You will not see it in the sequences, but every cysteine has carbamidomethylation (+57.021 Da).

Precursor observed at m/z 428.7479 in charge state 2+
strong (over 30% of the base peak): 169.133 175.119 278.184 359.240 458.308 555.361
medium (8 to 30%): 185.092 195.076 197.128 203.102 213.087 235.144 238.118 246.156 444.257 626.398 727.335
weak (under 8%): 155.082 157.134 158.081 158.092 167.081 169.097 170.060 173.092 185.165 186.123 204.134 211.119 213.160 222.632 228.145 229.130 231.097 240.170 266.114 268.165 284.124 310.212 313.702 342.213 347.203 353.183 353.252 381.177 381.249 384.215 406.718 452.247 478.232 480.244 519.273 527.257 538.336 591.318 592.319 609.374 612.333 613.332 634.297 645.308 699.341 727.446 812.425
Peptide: ETAPVIAR
Probability: 99%
Other candidates: none in contention
Modified residues: none; Formula: C37H65N11O12; Calculated mass: 855.4814 Da; Mass error: -0.2 ppm; Cleavages seen: 7 of 7; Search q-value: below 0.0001; Protein match: DUF1330 domain-containing protein (SPO2906, Q5LPE2); Position in protein: 61-68; Taxon: Ruegeria pomeroyi; Order not fixed by the main ion series: none
What each peak is: 155.082 [int(TA-H2O)], 158.092 [y1-NH3], 169.097 [int(AP)], 169.133 [int(PV-CO)], 173.092 [int(TA)], 175.119 [y1], 185.165 [int(VI-CO)], 197.128 [int(PV)], 203.102 [a2], 213.087 [b2-H2O], 213.160 [int(VI)], 228.145 [y2-H2O], 229.130 [y2-NH3], 231.097 [b2], 246.156 [y2], 268.165 [int(APV)], 278.184 [y5²⁺], 284.124 [b3-H2O], 310.212 [int(PVI)], 313.702 [y6²⁺], 342.213 [y3-NH3], 359.240 [y3], 381.177 [b4-H2O], 381.249 [int(APVI)], 458.308 [y4], 480.244 [b5-H2O], 538.336 [y5-NH3], 555.361 [y5], 609.374 [y6-NH3], 626.398 [y6], 727.446 [y7]

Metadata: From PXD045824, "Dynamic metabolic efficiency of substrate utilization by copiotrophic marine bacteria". Species listed for the study: Alteromonas macleodii and Ruegeria pomeroyi DSS-3. The sample: strain: DSS-3; material: cells; medium: acetate. Cleavage enzyme: trypsin. Instrument: Orbitrap Fusion.